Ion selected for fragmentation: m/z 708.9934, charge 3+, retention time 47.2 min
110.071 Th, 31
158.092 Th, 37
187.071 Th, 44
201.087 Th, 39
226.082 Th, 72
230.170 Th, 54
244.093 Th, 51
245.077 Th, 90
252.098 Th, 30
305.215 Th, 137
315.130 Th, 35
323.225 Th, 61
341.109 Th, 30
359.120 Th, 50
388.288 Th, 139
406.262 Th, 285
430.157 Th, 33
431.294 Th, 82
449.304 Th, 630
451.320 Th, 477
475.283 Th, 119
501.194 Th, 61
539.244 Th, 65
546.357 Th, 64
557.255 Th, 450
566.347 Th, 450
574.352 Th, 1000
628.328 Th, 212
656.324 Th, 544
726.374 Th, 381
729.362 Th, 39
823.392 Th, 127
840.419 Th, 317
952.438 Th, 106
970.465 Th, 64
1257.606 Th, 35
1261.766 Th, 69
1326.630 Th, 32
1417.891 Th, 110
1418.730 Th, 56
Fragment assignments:
* 451.32 = y1 +K(+304.21)
* 566.35 = y2 +D
* 726.37 = y3 +C(+57.02)
* 840.42 = y4 +N
* 406.26 = b1 +(+304.21)-T
* 557.26 = b2 +C(+47.98)
* 656.32 = b3 +V
* 823.39 = y4-NH3
* 952.44 = y5-NH3
* 539.24 = b2-H2O
* 628.33 = a3
* 187.07 = internal-AD
* 201.09 = internal-AE
* 226.08 = internal-EN-H2O
* 244.09 = internal-EN
* 245.08 = internal-DE
* 315.13 = internal-ENA
* 341.11 = internal-DEN-H2O
* 359.12 = internal-DEN
* 430.16 = internal-ADEN
* 305.22 = tag ion
Match: (+304.21)-TC(+47.98)VADENAENC(+57.02)DK(+304.21)
Reliability: highly likely, 90%
Chemical formula: C71[13C]14H139N19[15N]4O35S2; Calculated monoisotopic mass: 2123.9596 Da; Matched intensity: 60%; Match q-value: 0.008; Taxon: Rattus norvegicus; Precursor neutral mass: 2123.958 Da

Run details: Sampled organism(s): Rattus norvegicus. The sample: material: hippocampus; time: aged (70 weeks old at start); tmt mix: ethanol gavage and water gavage rats; fraction: 5. The digesting enzyme was trypsin. Mass spectrometer: Q Exactive HF.